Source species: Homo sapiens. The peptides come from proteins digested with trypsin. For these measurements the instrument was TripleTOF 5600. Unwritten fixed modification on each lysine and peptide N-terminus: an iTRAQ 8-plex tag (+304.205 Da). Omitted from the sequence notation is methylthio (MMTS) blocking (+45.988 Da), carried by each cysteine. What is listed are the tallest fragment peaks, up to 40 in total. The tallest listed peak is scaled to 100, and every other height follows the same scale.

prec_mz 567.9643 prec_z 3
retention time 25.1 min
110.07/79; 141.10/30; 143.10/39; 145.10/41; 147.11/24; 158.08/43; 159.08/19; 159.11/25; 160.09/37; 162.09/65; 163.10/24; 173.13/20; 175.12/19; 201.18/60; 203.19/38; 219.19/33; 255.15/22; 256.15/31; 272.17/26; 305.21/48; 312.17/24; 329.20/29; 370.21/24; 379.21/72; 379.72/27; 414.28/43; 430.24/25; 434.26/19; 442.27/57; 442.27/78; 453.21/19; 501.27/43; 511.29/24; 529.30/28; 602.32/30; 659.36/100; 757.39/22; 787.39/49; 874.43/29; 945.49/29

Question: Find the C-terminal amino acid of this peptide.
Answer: Arginine, R.

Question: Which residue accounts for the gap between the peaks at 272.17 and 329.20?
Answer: Spacing 57.03 -> glycine (G), residue mass 57.02.

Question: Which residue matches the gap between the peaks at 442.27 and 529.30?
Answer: Here the gap is 87.03, a match for serine (S) with its residue mass of 87.03.

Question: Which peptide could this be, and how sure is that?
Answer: HSLDASQGTATGPR [near certain, 99%]

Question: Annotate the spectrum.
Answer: 175.12 = y1, 272.17 = y2, 329.20 = y3, 430.24 = y4, 501.27 = y5, 602.32 = y6, 659.36 = y7, 787.39 = y8, 874.43 = y9, 945.49 = y10, 442.27 = b1, 529.30 = b2, 379.21 = b4++, 255.15 = y2-NH3, 312.17 = y3-NH3, 511.29 = b2-H2O, 256.15 = b2-H2O++, 414.28 = a1, 110.07 = immonium H